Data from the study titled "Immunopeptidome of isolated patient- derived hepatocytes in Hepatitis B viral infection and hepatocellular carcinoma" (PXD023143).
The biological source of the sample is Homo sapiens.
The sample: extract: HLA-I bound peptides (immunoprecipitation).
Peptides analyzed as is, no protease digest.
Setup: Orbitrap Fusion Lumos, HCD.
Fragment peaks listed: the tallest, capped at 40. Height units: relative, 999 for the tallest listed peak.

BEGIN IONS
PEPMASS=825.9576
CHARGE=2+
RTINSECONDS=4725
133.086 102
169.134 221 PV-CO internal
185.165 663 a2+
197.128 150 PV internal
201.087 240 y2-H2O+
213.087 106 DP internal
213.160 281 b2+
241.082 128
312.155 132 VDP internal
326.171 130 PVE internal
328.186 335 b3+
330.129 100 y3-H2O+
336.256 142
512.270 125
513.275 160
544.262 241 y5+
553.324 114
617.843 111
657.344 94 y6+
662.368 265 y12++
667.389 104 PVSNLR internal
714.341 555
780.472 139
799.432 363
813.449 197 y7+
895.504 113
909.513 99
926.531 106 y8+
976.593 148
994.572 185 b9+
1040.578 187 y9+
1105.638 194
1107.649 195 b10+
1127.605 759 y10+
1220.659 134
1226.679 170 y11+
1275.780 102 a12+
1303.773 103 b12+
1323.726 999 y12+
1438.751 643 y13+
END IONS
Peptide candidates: {"IVDPVSNLRLPVEEA": "almost certain"}
Calculated monoisotopic mass: 1649.8988 Da; Intensity explained: 72%; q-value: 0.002; Precursor neutral mass: 1649.901 Da